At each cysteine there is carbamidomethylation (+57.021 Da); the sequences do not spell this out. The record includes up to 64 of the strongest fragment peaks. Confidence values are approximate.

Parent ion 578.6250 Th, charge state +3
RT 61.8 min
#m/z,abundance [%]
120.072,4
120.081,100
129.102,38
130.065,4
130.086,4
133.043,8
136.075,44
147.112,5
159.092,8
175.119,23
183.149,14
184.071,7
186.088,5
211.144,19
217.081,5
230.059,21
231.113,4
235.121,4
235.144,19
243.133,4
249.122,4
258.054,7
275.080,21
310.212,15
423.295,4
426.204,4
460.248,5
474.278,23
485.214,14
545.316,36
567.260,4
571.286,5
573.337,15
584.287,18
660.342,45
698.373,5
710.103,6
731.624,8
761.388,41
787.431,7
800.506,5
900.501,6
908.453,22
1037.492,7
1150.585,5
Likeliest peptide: CNPLVLEFTDAGK(gg)R
Certainty: firm, 99%
Next best: none
Chemical formula: C74H120N22O24S
Theoretical neutral mass: 1732.8567 Da
Precursor mass error: -2.0 ppm
Backbone bonds with an ion: 10 of 13
Organism: Mus musculus
Order not shown by the fragments: C1-N2, P3-L4, G12-K13
Ions assigned: 175.119 is y1, 474.278 is y3, 545.316 is y4, 660.342 is y5, 761.388 is y6, 908.453 is y7, 1037.492 is y8, 1150.585 is y9, 275.080 is b2, 485.214 is b4, 584.287 is b5, 258.054 is b2-NH3, 567.260 is b5-NH3, 133.043 is a1, 183.149 is internal PL-CO, 211.144 is internal PL, 217.081 is internal TD, 231.113 is internal FT-H2O, 243.133 is internal LE, 249.122 is internal FT, 310.212 is internal PLV, 423.295 is internal PLVL, 120.081 is imm(F)

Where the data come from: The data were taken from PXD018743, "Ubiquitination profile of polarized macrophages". The sample was obtained from Mus musculus. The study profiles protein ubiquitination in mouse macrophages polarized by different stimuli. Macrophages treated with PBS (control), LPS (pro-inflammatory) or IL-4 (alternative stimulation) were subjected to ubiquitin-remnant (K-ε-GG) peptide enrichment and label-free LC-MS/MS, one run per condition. The peptides result from digestion with trypsin. Instrument: Q Exactive (fragmentation by HCD).